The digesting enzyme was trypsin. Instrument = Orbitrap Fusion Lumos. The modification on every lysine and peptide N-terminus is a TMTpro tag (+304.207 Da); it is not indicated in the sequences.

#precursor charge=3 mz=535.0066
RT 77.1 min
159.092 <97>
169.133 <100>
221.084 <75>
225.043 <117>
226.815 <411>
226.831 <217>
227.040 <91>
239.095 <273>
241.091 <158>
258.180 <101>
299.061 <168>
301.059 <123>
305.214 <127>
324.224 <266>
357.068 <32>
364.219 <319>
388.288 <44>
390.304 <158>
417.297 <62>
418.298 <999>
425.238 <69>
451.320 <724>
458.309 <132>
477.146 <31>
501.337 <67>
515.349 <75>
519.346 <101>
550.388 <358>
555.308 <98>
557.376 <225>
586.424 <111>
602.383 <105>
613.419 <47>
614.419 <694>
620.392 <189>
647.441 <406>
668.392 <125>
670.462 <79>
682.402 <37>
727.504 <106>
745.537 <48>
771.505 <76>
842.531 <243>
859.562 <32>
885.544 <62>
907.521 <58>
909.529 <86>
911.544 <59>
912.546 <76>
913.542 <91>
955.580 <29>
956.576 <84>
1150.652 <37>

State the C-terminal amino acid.
Lysine (K)

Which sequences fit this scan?
LPVLDNPVK
Estimated confidence: firm, 99%

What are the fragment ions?
b1 418.298
y1 451.320
b3 614.419
y3 647.441
y2 550.388
y3^2 324.224
b5 842.531
a1 390.304
cleaved tag 305.214
a3 586.424
b4 727.504
b6 956.576
b2 515.349
internal PVLD 425.238

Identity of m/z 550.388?
The peak at m/z 550.388 is y2: the last 2 residues (VK), charge 1+.

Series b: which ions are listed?
b1, b2, b3, b4, b5 and b6.

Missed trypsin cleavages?
None were missed.

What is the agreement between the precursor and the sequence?
The deviation from the calculated m/z of 535.0073 is -1.4 ppm.